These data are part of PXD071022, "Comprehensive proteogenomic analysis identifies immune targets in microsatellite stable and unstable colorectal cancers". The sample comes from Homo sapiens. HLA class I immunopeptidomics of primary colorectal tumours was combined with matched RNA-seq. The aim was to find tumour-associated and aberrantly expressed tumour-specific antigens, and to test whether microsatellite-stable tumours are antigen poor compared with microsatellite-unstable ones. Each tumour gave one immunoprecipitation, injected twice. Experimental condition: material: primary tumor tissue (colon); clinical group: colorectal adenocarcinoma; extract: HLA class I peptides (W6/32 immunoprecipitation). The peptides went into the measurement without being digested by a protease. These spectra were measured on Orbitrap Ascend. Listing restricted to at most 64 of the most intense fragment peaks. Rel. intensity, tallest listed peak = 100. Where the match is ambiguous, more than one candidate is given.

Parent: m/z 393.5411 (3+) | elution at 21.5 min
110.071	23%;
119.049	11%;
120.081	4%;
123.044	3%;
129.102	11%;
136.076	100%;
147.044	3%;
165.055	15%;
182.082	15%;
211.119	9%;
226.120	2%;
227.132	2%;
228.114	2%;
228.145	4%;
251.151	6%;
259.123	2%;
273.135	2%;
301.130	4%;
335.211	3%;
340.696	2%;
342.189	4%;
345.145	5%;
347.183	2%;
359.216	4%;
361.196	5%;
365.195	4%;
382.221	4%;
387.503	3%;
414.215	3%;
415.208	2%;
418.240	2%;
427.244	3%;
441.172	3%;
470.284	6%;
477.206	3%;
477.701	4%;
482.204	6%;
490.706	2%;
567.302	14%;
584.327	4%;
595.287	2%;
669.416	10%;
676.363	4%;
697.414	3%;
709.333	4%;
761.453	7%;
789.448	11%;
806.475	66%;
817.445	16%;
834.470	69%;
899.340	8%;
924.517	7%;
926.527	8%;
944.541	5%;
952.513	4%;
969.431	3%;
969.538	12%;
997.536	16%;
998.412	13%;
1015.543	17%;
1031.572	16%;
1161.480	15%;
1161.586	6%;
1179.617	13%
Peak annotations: 182.08 = y1 +Y; 345.15 = y2 +Y; 482.20 = y3 +H; 595.29 = y4 +I; 709.33 = y5 +N; 228.15 = b2 +AR; 342.19 = b3 +N; 470.28 = b4 +K; 584.33 = b5 +N; 697.41 = b6 +I; 834.47 = b7 +H; 997.54 = b8 +Y; 211.12 = b2-NH3; 227.13 = b4-NH3++; 567.30 = b5-NH3; 340.70 = b6-NH3++; 817.45 = b7-NH3; 669.42 = a6; 806.48 = a7; 969.54 = a8; 251.15 = IH internal; 273.14 = HY-CO internal; 301.13 = HY internal; 365.20 = NIH internal; 414.22 = IHY internal; 110.07 = immonium H; 136.08 = immonium Y
Hits:
1. ARNKNIHYY 99%
Calculated mass: 1177.5992 Da
Mass error: +1.9 ppm
Intensity explained: 64%
Bonds covered: 7 of 8
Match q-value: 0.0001
Species: Homo sapiens
Measured neutral mass: 1177.601 Da
Order taken from the database: A1-R2